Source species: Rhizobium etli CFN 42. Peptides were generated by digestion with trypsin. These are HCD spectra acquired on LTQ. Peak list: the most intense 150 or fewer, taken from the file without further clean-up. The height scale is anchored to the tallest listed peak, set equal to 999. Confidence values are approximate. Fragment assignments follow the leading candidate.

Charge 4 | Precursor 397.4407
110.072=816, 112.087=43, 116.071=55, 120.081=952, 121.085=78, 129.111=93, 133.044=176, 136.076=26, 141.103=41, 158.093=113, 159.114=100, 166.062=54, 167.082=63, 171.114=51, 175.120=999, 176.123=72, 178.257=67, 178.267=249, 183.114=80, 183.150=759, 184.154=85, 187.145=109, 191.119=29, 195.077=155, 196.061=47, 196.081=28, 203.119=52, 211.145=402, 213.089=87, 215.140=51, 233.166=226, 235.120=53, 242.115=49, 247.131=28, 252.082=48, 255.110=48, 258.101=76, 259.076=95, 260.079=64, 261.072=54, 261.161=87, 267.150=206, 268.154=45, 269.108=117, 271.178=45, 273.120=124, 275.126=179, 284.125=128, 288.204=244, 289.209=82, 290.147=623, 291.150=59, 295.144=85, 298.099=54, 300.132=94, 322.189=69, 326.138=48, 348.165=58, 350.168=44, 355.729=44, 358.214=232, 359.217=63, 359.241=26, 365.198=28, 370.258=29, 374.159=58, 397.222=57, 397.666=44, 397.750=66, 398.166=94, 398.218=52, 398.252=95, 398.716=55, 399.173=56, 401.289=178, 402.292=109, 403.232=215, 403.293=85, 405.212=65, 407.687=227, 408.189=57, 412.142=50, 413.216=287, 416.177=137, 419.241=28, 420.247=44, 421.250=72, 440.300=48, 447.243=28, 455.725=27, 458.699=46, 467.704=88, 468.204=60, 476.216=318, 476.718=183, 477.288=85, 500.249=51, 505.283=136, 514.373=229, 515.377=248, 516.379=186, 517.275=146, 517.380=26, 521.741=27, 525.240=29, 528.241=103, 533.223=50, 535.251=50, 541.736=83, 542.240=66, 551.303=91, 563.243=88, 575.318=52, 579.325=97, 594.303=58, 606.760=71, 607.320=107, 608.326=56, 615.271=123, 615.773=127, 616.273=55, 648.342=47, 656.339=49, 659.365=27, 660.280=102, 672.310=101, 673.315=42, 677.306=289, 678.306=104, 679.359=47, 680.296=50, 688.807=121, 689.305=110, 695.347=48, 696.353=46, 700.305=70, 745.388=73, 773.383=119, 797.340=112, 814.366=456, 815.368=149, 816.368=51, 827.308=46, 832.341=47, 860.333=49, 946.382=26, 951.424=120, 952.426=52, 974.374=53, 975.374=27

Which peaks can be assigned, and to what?
175.120 (y1), 290.147 (y2), 403.232 (y3), 517.275 (y4), 677.306 (y5), 814.366 (y6), 407.687 (y6^2), 951.424 (y7), 476.216 (y7^2), 541.736 (y8^2), 615.271 (y9^2), 688.807 (y10^2), 211.145 (b2), 358.214 (b3), 505.283 (b4), 773.383 (b6), 455.725 (b7^2), 158.093 (y1-NH3), 273.120 (y2-NH3), 500.249 (y4-NH3), 660.280 (y5-NH3), 797.340 (y6-NH3), 467.704 (y7-NH3^2), 533.223 (y8-NH3^2), 606.760 (y9-NH3^2), 680.296 (y10-NH3^2), 183.150 (a2), 477.288 (a4), 745.388 (a6), 233.166 (internal-IF-CO), 247.131 (internal-HH-CO), 261.161 (internal-IF), 267.150 (internal-FF-CO), 269.108 (internal-MH), 275.126 (internal-HH), 295.144 (internal-FF), 298.099 (internal-HC(+57.02)), 412.142 (internal-HC(+57.02)N), 416.177 (internal-FMH), 563.243 (internal-FFMH), 110.072 (immonium H), 112.087 (immonium R-NH3), 120.081 (immonium F), 133.044 (immonium C(cam)), 121.085 (immonium F 13C), 176.123 (y1 13C), 184.154 (a2 13C), 268.154 (internal-FF-CO 13C), 291.150 (y2 13C), 359.217 (b3 13C), 408.189 (y6^2 13C), 468.204 (y7-NH3^2 13C), 476.718 (y7^2 13C), 542.240 (y8^2 13C), 615.773 (y9^2 13C), 616.273 (y9^2 13C2), 678.306 (y5 13C), 689.305 (y10^2 13C), 815.368 (y6 13C), 816.368 (y6 13C2), 952.426 (y7 13C)

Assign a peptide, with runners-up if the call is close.
PIFFMHHC(+57.02)NIDR (0.99)

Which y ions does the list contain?
y1, y2, y3, y4, y5, y6, y7, y8, y9 and y10.

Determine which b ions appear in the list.
b2, b3, b4, b6 and b7.

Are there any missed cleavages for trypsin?
Missed sites: 0.